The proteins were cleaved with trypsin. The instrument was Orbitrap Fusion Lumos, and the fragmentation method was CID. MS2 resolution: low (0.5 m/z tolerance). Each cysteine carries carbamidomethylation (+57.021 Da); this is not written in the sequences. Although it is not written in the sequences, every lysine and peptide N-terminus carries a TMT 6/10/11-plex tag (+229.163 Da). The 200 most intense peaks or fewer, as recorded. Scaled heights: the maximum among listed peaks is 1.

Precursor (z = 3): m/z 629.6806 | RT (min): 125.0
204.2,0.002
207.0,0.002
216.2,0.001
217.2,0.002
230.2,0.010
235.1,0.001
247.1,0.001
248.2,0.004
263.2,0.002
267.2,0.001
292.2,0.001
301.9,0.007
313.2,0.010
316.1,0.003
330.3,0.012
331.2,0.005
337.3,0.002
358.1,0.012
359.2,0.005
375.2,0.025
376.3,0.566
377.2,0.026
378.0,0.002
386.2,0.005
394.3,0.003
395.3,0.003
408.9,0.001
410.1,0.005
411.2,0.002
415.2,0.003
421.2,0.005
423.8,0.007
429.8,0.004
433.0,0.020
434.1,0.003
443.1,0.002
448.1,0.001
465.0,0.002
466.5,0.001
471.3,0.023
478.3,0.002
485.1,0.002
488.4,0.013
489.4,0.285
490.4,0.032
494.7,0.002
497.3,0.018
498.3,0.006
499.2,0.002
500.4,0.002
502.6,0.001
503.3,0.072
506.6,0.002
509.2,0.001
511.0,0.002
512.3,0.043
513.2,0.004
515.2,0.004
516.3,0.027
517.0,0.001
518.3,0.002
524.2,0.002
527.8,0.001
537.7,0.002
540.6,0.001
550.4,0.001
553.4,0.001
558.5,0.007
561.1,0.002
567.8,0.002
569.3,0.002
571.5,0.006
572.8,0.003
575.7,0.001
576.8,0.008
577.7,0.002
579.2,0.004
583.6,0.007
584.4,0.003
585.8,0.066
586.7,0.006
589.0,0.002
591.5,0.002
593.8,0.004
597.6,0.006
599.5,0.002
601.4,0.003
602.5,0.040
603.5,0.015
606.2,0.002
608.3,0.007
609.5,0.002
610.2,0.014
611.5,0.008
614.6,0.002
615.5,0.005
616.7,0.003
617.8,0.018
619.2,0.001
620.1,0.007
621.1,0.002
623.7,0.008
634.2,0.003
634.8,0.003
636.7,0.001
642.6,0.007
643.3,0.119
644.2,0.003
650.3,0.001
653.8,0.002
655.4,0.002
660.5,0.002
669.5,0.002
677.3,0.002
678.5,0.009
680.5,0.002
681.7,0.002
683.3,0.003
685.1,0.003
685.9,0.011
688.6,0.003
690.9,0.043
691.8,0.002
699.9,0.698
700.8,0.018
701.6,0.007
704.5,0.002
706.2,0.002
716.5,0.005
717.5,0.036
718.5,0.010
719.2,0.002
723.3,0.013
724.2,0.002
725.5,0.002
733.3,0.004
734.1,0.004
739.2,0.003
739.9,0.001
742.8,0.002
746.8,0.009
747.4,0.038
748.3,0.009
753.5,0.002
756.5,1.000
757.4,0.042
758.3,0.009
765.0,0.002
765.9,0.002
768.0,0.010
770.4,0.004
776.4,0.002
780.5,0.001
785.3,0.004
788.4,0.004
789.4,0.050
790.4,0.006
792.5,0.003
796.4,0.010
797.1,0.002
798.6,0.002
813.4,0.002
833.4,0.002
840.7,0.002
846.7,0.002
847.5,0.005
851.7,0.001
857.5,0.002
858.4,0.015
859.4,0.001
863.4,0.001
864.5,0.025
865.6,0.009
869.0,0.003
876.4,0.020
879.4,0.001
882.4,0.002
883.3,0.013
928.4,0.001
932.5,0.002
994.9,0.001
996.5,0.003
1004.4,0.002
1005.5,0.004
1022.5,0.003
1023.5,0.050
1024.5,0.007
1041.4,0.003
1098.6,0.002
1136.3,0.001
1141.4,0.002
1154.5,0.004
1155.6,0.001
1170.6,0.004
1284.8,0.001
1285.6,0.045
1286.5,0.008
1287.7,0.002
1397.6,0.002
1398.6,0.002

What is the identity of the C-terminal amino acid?
Lysine (K)

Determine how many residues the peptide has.
13 residues long.

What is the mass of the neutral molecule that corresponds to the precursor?
By the relation M = (m/z − 1.00728) × 3, M is 1886.020 Da.

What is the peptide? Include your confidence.
1. QGTSGESFFDLLK: confident

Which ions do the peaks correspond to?
y_1 376.3, y_2 489.4, y_3 602.5, y_4 717.5, y_5 864.5, b_3 516.3, b_6 789.4, b_8 1023.5, b_8++ 512.3, b_9++ 585.8, b_10 1285.6, b_11++ 699.9, b_12++ 756.5, y_2-H2O 471.3, b_8-H2O++ 503.3, b_11-H2O++ 690.9, b_12-H2O++ 747.4, y_1 13C 377.2, y_2 13C 490.4, y_3 13C 603.5, y_4 13C 718.5, b_6 13C 790.4, y_5 13C 865.6, b_8 13C 1024.5, b_10 13C 1286.5

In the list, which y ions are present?
y1, y2, y3, y4 and y5.